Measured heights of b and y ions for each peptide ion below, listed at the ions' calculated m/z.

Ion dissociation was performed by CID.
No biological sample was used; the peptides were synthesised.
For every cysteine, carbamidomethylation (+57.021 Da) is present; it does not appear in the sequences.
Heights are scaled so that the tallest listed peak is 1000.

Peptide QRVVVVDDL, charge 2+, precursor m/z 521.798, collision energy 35
911.4945 130 (b8)
796.4676 200 (b7)
758.4294 20 (y7)
681.4406 630 (b6)
659.3610 20 (y6)
582.3722 490 (b5)
560.2926 120 (y5)
483.3038 210 (b4)
461.2242 240 (y4)
456.2509 1000 (b8++)
398.7374 50 (b7++)
384.2354 90 (b3)
362.1558 230 (y3)
341.2239 70 (b6++)
285.1670 40 (b2)
247.1288 140 (y2)
242.1555 70 (b4++)

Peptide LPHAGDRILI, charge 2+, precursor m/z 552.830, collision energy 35
894.5156 20 (y8)
757.4567 50 (y7)
686.4196 70 (y6)
496.2878 80 (y9++)
487.2825 60 (b9++)
447.7614 1000 (y8++)
430.7405 10 (b8++)
419.2401 10 (b4)
348.2030 10 (b3)

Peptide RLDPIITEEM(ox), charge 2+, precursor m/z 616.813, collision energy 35
1067.5731 160 (b9)
963.4340 20 (y8)
938.5306 170 (b8)
848.4070 80 (y7)
809.4880 200 (b7)
708.4403 1000 (b6)
638.2701 160 (y5)
595.3562 210 (b5)
534.2902 20 (b9++)
525.1861 820 (y4)
424.1384 60 (y3)
385.2194 110 (b3)
295.0958 100 (y2)
270.1924 20 (b2)

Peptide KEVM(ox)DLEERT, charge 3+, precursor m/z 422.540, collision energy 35
762.3629 10 (y6)
732.3597 82 (b6)
619.2756 377 (b5)
573.7766 71 (b9++)
534.2518 1000 (y4)
504.7370 20 (y8++)
504.2487 41 (b4)
495.7260 31 (b8++)
455.2028 20 (y7++)
431.2048 102 (b7++)
405.2092 388 (y3)
381.6851 20 (y6++)
366.6835 479 (b6++)
357.2133 51 (b3)
324.1716 41 (y5++)
310.1414 61 (b5++)
276.1666 41 (y2)
267.6295 41 (y4++)
258.1448 41 (b2)
252.6280 20 (b4++)

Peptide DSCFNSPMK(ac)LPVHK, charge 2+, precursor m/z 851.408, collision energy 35
1555.7032 90 (b13)
1499.7498 10 (y12)
1418.6443 50 (b12)
1339.7191 90 (y11)
1222.5231 450 (b10)
1192.6506 290 (y10)
1109.4391 200 (b9)
1078.6078 440 (y9)
991.5757 880 (y8)
939.3335 40 (b8)
894.5229 70 (y7)
808.2930 130 (b7)
793.8945 440 (y13++)
778.3552 70 (b13++)
763.4825 160 (y6)
750.3785 280 (y12++)
711.2403 230 (b6)
709.8258 20 (b12++)
670.3632 150 (y11++)
660.2916 10 (b11++)
624.2083 140 (b5)
596.8290 20 (y10++)
593.3770 400 (y5)
555.2231 10 (b9++)
539.8075 30 (y9++)
510.1653 70 (b4)
496.2915 60 (y8++)
480.2929 1000 (y4)
447.7651 40 (y7++)
383.2401 30 (y3)
363.0969 70 (b3)
284.1717 80 (y2)

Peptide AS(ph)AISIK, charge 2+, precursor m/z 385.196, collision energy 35
698.3484 170 (y6)
623.2800 30 (b6)
531.3501 710 (y5)
510.1960 50 (b5)
460.3130 460 (y4)
423.1639 250 (b4)
349.6779 50 (y6++)
347.2289 1000 (y3)
310.0799 40 (b3)
266.1787 30 (y5++)
260.1969 100 (y2)
239.0428 240 (b2)
230.6601 10 (y4++)
147.1128 170 (y1)

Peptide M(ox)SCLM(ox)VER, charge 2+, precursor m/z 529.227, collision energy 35
910.4121 250 (y7)
883.3358 300 (b7)
823.3801 1000 (y6)
754.2932 250 (b6)
663.3494 850 (y5)
655.2248 300 (b5)
550.2654 950 (y4)
508.1894 250 (b4)
455.7097 100 (y7++)
412.1937 250 (y6++)
403.2299 900 (y3)
395.1053 500 (b3)
304.1616 700 (y2)
235.0747 300 (b2)
175.1190 250 (y1)

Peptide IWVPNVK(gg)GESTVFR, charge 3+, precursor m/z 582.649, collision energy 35
816.9283 160 (y13++)
795.3995 80 (y7)
738.3781 20 (y6)
723.8886 800 (y12++)
709.4032 50 (b6)
674.3544 1000 (y11++)
625.8280 20 (y10++)
610.3348 30 (b5)
609.3355 40 (y5)
569.3062 40 (b9++)
568.8066 20 (y9++)
522.3035 30 (y4)
519.2723 100 (y8++)
504.7849 10 (b8++)
496.2918 10 (b4)
476.2742 30 (b7++)
421.2558 20 (y3)
399.2391 120 (b3)
322.1874 20 (y2)
300.1707 360 (b2)

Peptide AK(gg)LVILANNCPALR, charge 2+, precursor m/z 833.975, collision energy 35
1492.8304 90 (b13)
1379.7463 20 (b12)
1353.7671 300 (y12)
1308.7092 10 (b11)
1240.6831 390 (y11)
1211.6565 250 (b10)
1141.6146 830 (y10)
1051.6259 100 (b9)
1028.5305 1000 (y9)
937.5829 100 (b8)
915.4465 990 (y8)
844.4094 570 (y7)
823.5400 250 (b7)
798.4561 60 (y13++)
752.5029 600 (b6)
746.9189 20 (b13++)
730.3665 230 (y6)
690.3768 10 (b12++)
677.3872 20 (y12++)
654.8583 10 (b11++)
639.4188 560 (b5)
616.3235 300 (y5)
571.3110 30 (y10++)
526.3348 370 (b4)
514.7689 50 (y9++)
469.2951 20 (b8++)
458.2269 20 (y8++)
456.2929 520 (y4)
427.2664 240 (b3)
412.2737 50 (b7++)
359.2401 20 (y3)
314.1823 90 (b2)
288.2030 30 (y2)

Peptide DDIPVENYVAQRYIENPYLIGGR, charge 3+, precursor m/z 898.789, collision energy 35
1203.6024 38 (b20++)
1176.1107 1000 (y20++)
1147.0604 25 (b19++)
1131.6157 25 (y10)
1127.5844 38 (y19++)
1078.0502 75 (y18++)
1045.4836 13 (b9)
1018.5316 75 (y9)
1013.5289 50 (y17++)
960.4603 38 (b16++)
956.5074 25 (y16++)
889.4890 50 (y8)
874.9758 38 (y15++)
838.9175 50 (b14++)
825.4415 88 (y14++)
789.9230 25 (y13++)
783.3519 13 (b7)
782.3755 38 (b13++)
775.4461 75 (y7)
725.8937 38 (y12++)
700.8439 25 (b12++)
344.1452 25 (b3)